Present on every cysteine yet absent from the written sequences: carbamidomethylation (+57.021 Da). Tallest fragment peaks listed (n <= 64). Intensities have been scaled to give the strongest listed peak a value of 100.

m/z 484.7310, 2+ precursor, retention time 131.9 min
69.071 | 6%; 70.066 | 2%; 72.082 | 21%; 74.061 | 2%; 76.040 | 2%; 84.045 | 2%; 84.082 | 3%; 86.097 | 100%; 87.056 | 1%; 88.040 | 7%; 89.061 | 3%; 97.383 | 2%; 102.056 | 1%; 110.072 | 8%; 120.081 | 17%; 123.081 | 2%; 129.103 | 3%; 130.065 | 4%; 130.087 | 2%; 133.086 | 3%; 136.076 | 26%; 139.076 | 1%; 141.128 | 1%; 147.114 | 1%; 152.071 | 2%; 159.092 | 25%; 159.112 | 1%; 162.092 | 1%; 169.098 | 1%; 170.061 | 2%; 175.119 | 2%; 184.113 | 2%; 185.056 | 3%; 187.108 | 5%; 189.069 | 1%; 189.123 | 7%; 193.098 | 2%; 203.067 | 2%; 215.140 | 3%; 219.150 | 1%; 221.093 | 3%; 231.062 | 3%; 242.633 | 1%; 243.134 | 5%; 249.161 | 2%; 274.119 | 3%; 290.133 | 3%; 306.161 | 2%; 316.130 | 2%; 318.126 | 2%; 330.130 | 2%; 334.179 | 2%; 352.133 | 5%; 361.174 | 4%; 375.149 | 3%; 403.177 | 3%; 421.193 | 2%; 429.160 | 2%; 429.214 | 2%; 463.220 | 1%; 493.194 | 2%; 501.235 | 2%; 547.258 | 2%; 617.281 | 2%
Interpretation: LEWMGYIG - less likely
Observed mass: 967.447 Da
Fragment matches:
- 76.04: y1
- 84.05: immonium E-H2O
- 86.10: immonium L/I
- 102.06: immonium E
- 136.08: immonium Y
- 159.09: immonium W
- 189.07: MG internal
- 189.12: y2
- 193.10: GY-CO internal
- 215.14: a2
- 221.09: GY internal
- 243.13: b2
- 290.13: WM-CO internal
- 316.13: EW internal
- 318.13: WM internal
- 334.18: y3-H2O
- 352.13: MGY internal
- 375.15: WMG internal
- 429.21: b3
- 617.28: b5

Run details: The peptides come from proteins digested with trypsin. MS2 spectra: HCD, acquired on Q Exactive HF.